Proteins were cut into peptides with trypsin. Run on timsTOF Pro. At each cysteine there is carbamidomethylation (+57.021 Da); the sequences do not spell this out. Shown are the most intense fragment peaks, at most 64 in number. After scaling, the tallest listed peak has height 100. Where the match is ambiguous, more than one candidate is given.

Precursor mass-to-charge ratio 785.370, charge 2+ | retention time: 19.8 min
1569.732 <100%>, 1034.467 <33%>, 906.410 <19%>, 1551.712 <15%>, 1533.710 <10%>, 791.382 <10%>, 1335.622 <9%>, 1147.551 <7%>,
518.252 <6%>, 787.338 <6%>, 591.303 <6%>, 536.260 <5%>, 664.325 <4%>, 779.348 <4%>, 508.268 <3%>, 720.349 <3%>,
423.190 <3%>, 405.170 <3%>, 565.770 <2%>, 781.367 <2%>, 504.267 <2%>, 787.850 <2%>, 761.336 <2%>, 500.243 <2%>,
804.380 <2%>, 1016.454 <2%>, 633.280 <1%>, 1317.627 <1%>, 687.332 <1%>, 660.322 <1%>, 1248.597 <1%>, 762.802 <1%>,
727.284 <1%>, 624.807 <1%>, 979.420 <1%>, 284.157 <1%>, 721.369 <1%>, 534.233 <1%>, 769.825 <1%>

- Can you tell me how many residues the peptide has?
  14 amino acid residues.

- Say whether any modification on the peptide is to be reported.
  No, none.

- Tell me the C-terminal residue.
  Arginine (R)

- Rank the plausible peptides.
  FSSTIQDAESTEVR
Probability: 99%

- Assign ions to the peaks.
  405.170 [b4-H2O], 423.190 [b4], 504.267 [y4], 518.252 [b5-H2O], 536.260 [b5], 565.770 [y10-NH3++], 591.303 [y5], 624.807 [y11++], 664.325 [b6], 720.349 [y6], 761.336 [b7-H2O], 779.348 [b7], 791.382 [y7], 906.410 [y8], 979.420 [b9], 1016.454 [y9-H2O], 1034.467 [y9], 1147.551 [y10], 1248.597 [y11], 1317.627 [y12-H2O], 1335.622 [y12], 1569.732 [p]

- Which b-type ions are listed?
  b4, b5, b6, b7 and b9.

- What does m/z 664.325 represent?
  The peak at m/z 664.325 is the ion b6, which here means the first 6 residues (FSSTIQ), charge 1+.